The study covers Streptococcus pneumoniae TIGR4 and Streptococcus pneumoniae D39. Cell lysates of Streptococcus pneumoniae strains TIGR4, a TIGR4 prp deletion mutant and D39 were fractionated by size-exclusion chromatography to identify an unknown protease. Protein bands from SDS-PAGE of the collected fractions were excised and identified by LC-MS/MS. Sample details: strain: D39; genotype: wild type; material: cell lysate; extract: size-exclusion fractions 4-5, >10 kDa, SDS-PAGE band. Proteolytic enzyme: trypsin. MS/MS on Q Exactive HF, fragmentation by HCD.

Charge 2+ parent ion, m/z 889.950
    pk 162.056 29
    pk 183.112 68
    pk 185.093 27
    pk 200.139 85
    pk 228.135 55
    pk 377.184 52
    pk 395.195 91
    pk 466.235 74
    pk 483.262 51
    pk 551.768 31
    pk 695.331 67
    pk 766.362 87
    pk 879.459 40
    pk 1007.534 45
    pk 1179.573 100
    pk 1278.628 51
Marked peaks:
m/z 695.331: y(6)+
m/z 766.362: y(7)+ +A
m/z 879.459: y(8)+ +I
m/z 1007.534: y(10)+ +GA
m/z 1179.573: y(12)+ +GD
m/z 1278.628: y(13)+ +V
m/z 228.135: b(2)+ +QV
m/z 483.262: b(5)-H2O+
m/z 200.139: a(2)+
Match: QVTTAVGDGAIAGQEAYK
ID confidence: 90%
Alternative assignments: none found
Elemental formula: C76H123N21O28
Explained intensity: 61%
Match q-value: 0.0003
From protein: Thioredoxin reductase (trxB, A0A0H2ZQI7)
Protein's organism: Streptococcus pneumoniae